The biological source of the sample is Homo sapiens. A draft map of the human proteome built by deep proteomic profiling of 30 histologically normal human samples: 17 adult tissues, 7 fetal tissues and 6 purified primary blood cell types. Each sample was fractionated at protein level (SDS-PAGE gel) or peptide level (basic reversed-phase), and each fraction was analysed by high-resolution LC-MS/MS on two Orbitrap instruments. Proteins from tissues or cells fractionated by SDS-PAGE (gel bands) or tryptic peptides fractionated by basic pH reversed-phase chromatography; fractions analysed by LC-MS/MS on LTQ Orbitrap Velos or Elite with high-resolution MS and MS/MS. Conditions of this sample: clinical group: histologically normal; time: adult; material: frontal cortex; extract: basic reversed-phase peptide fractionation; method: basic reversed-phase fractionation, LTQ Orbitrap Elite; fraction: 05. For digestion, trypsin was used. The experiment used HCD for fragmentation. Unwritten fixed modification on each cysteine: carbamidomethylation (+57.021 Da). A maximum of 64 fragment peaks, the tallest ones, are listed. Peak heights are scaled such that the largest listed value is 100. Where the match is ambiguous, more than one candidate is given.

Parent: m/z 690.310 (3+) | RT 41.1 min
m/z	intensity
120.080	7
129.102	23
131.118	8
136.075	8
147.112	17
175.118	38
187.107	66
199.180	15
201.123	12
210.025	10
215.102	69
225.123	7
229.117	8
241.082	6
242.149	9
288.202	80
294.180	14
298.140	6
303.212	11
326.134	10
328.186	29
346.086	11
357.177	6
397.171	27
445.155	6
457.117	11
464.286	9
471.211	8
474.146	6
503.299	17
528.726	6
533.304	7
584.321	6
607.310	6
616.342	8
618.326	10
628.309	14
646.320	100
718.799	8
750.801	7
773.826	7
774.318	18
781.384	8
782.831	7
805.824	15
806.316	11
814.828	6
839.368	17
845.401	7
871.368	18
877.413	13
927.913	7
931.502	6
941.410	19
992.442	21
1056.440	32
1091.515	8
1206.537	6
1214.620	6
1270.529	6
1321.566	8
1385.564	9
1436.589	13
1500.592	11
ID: DVILQDDDVDCTM(ox)TEKR, 0.99
PTMs: oxidation on M13
Elemental formula: C82H137N23O35S2
Matched intensity: 52%
Bonds covered: 12 of 16
From protein: Protein kinase C epsilon type (PRKCE, Q02156)
Protein positions: 442-458
Marked peaks: y1 (175.118) | y2 (303.212) | y4 (533.304) | y6 (781.384) | y7 (941.410) | y7++ (471.211) | y8 (1056.440) | y8++ (528.726) | y10 (1270.529) | y11 (1385.564) | y12 (1500.592) | y12++ (750.801) | y13++ (814.828) | y14++ (871.368) | y15++ (927.913) | b2 (215.102) | b3 (328.186) | y5-CH4SO (616.342) | y7-CH4SO (877.413) | y8-CH4SO (992.442) | y9-CH4SO (1091.515) | y10-CH4SO (1206.537) | y11-CH4SO (1321.566) | y12-CH4SO (1436.589) | y12-CH4SO++ (718.799) | y13-CH4SO++ (782.831) | y13-H2O++ (805.824) | y13-NH3++ (806.316) | y14-CH4SO++ (839.368) | a2 (187.107) | internal-DDD (346.086) | internal-LQD (357.177) | internal-DDDV (445.155) | internal-QDDD (474.146)